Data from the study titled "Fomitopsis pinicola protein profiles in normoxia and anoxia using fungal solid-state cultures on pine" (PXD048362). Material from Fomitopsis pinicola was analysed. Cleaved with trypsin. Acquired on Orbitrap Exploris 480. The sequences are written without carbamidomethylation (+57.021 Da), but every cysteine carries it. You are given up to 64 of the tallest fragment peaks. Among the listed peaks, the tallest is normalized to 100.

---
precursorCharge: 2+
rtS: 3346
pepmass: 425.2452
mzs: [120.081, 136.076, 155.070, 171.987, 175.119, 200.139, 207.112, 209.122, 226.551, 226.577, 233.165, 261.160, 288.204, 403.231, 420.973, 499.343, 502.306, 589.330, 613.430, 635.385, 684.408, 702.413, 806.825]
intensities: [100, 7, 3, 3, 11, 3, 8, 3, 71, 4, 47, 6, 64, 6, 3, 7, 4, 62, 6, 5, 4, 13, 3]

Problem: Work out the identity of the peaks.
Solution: 120.081 = imm(F) | 288.204 = y2 | 589.330 = y5 | 233.165 = a2 | 702.413 = y6 | 175.119 = y1 | 261.160 = b2 | 403.231 = y3 | 684.408 = y6-H2O

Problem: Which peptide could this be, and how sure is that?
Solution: FLSVDLR
Confidence: 0.99
Not ruled out: none

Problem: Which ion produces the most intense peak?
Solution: The signal at m/z 120.081 corresponds to imm(F), namely the immonium ion of phenylalanine.

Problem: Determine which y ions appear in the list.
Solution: y1, y2, y3, y5 and y6.

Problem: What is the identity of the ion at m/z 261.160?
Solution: m/z 261.160 is labelled b2, which refers to the first 2 residues (FL), charge 1+.